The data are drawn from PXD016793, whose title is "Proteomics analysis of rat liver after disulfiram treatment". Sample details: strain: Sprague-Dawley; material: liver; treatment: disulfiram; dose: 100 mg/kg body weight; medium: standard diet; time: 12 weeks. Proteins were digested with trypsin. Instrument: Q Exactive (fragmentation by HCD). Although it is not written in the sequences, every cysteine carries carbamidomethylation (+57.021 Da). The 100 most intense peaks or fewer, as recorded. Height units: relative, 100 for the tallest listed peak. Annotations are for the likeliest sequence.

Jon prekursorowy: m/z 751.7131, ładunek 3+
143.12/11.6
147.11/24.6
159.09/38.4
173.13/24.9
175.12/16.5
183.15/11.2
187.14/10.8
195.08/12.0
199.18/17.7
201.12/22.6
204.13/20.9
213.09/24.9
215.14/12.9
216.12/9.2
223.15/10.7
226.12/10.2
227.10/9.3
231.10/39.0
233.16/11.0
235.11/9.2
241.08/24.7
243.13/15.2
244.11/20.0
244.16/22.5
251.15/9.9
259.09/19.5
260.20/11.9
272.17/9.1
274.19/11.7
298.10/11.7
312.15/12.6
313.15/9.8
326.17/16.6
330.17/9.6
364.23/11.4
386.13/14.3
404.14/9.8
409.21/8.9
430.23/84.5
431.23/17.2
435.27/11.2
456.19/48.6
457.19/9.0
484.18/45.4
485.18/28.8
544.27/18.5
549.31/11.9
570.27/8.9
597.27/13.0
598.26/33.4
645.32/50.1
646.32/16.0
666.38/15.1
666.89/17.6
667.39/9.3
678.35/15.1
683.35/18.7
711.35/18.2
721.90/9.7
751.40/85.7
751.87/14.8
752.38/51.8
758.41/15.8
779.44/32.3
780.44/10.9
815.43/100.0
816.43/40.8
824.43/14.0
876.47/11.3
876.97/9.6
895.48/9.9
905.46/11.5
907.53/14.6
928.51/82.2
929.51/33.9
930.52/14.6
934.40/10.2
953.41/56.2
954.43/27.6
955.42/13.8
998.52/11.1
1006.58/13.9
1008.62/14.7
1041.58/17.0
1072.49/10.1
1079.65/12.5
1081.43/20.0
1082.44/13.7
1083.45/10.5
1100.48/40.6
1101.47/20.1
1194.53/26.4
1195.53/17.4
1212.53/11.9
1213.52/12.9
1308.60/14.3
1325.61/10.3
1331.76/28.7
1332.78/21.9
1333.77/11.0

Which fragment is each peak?
147.11 → y1
204.13 → y2
430.23 → y4
544.27 → y5
645.32 → y6
758.41 → y7
815.43 → y8
928.51 → y9
1041.58 → y10
876.47 → y16^2
259.09 → b2
1212.53 → b10
1325.61 → b11
241.08 → b2-H2O
298.10 → b3-H2O
484.18 → b4-H2O
597.27 → b5-H2O
934.40 → b8-H2O
1081.43 → b9-H2O
1194.53 → b10-H2O
231.10 → a2
313.15 → TNP internal
485.18 → AEHM[Oxidation] internal
159.09 → W immonium
431.23 → y4 13C
646.32 → y6 13C
816.43 → y8 13C
876.97 → y16^2 13C
929.51 → y9 13C
930.52 → y9 13C2
1082.44 → b9-H2O 13C
1083.45 → b9-H2O 13C2
1195.53 → b10-H2O 13C

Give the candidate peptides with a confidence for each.
EEGWLAEHM[Oxidation]LILGITNPEGK (secure, 99%)